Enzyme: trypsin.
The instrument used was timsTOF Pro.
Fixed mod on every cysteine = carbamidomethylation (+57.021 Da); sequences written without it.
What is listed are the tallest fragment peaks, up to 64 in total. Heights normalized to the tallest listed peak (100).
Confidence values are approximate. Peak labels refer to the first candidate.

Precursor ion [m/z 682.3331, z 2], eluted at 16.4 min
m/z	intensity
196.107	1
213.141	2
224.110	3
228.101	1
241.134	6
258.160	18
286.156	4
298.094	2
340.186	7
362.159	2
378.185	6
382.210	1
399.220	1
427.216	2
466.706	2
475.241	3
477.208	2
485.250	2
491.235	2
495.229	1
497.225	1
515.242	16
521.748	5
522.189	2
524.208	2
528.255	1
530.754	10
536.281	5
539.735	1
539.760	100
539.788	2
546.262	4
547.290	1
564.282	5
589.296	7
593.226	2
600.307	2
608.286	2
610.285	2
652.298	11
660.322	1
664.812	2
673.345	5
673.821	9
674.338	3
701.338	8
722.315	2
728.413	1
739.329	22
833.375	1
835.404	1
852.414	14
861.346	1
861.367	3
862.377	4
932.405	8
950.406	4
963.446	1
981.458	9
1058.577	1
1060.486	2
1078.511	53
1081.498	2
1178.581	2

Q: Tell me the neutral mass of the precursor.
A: 1362.652 Da; that is (m/z − 1.00728) times 2.

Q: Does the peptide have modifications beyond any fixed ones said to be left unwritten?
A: No, nothing to report.

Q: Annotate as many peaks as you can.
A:
a2 258.160
b2 286.156
int(PEI) 340.186
int(SHH) 362.159
y3 378.185
int(PEIS) 427.216
int(ISHH) 475.241
y8 2+ 491.235
y4 515.242
int(SHHC) 522.189
y9-H2O 2+ 530.754
y9 2+ 539.760
int(PEISH) 564.282
y10 2+ 589.296
y5 652.298
precursor-NH3 2+ 673.821
int(PEISHH) 701.338
y6-NH3 722.315
y6 739.329
y7-NH3 835.404
y7 852.414
y8-H2O 963.446
y8 981.458
y9-H2O 1060.486
y9 1078.511

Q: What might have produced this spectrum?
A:
1. WVPEISHHCAK (0.99)

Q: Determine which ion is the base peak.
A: Ion y9 2+ is the peak at m/z 539.760: the last 9 residues (PEISHHCAK), charge 2+.

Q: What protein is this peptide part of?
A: Cell division control protein 42 homolog (EDS130_LOCUS6402, A0A813UTN7, Adineta ricciae), residues 97 to 107; the same sequence is also encoded elsewhere (other genes: 6).